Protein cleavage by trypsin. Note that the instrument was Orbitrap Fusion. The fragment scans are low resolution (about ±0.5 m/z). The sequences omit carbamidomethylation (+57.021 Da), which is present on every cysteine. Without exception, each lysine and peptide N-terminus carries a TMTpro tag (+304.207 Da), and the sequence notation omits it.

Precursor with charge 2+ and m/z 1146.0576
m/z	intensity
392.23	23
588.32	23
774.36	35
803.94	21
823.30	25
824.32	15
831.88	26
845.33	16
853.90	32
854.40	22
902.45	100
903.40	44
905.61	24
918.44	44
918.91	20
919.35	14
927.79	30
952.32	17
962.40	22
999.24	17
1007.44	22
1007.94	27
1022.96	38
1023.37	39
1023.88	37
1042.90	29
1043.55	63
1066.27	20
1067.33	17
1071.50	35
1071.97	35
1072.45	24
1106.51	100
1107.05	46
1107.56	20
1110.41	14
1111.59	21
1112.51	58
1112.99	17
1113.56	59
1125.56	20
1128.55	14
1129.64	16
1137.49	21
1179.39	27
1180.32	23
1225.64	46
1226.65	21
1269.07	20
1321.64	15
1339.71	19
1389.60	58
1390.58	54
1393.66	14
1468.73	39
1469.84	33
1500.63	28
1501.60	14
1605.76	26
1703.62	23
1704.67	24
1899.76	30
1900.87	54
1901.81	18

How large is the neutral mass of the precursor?
Result 2290.101 Da; calc: (m/z − 1.00728) × 2.

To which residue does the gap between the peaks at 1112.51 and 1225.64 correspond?
The gap amounts to 113.13; the matching residue is leucine or isoleucine (L/I) at residue mass 113.08.

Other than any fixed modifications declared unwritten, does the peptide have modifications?
The answer is no.

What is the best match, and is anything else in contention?
#1 SPVGEQPILNEHTFCAGM: 99%

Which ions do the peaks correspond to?
392.23 [b1]; 588.32 [b3]; 774.36 [b5]; 823.30 [y7]; 824.32 [y7 M+1]; 853.90 [b13(2+)]; 902.45 [b6]; 903.40 [b6 M+1]; 952.32 [y8]; 1007.44 [b15(2+)]; 1066.27 [y9]; 1067.33 [y9 M+1]; 1071.50 [b17(2+)]; 1112.51 [b8]; 1179.39 [y10]; 1180.32 [y10 M+1]; 1225.64 [b9]; 1226.65 [b9 M+1]; 1321.64 [b10-H2O]; 1339.71 [b10]; 1389.60 [y12]; 1390.58 [y12 M+1]; 1468.73 [b11]; 1469.84 [b11 M+1]; 1500.63 [y13-NH3]; 1501.60 [y13-NH3 M+1]; 1605.76 [b12]; 1703.62 [y15]; 1704.67 [y15 M+1]; 1899.76 [y17]

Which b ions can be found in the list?
b1, b3, b5, b6, b8, b9, b10, b11, b12, b13, b15 and b17.